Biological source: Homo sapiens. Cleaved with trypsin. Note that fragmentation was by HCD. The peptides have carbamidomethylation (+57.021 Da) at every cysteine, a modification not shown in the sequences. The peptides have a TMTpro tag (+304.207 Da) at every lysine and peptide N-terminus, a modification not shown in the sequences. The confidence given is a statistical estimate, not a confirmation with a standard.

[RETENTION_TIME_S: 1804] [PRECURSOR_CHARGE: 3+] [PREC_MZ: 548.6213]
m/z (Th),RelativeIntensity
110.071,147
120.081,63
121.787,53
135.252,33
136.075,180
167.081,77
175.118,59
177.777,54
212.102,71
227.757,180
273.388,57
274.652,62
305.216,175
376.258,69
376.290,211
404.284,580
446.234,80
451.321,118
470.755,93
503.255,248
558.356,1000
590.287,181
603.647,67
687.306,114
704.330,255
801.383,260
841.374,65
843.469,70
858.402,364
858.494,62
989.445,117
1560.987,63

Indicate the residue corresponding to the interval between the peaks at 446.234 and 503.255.
The match is glycine (G): gap 57.021, residue mass 57.021.

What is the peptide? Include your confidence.
VPGPMGPNSGPSSR (0.99)

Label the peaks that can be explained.
175.118 y1 | 212.102 int PN | 305.216 whole tag | 376.290 a1 | 404.284 b1 | 446.234 y4 | 503.255 y5 | 558.356 b3 | 590.287 y6 | 687.306 y7-NH3 | 704.330 y7 | 801.383 y8 | 841.374 y9-NH3 | 843.469 b6 | 858.402 y9 | 989.445 y10

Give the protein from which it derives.
Decreased expression in renal and prostate cancer protein (DERPC, P0CG12), residues 309 to 322.

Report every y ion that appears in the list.
y1, y4, y5, y6, y7, y8, y9 and y10.